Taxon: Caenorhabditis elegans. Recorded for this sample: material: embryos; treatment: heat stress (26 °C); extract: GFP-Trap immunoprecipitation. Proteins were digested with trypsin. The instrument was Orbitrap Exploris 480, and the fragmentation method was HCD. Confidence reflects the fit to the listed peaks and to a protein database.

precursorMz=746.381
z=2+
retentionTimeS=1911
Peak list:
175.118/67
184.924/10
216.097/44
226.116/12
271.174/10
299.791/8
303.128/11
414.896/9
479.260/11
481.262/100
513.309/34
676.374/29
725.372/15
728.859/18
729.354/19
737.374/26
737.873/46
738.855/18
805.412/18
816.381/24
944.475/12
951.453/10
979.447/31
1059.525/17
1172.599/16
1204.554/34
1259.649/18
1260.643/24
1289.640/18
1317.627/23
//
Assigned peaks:
ion	m/z
y1 +R	175.118
y4 +PQI	513.309
y5 +Y	676.374
y6 +E	805.412
y7²⁺ +R	481.262
b2 +SQ	216.097
b3 +S	303.128
b7	816.381
b8 +Y	979.447
b10 +PQ	1204.554
b11 +I	1317.627
y2-NH3	271.174
y8-NH3	1059.525
y9-NH3	1172.599
a8	951.453
a11	1289.640
precursor-H2O²⁺	737.374
internal PQ	226.116
precursor-H2O²⁺ isotope	737.873
Call: SQSLDREYPQIR
How sure: very strong
Bond coverage: 8 of 11; Source protein: Vitellogenin-6 (vit-6, P18948); Position in protein: 1008-1019; Cleavage: one end was not made by the enzyme; Order not shown by the fragments: S1-Q2, L4-D5, P9-Q10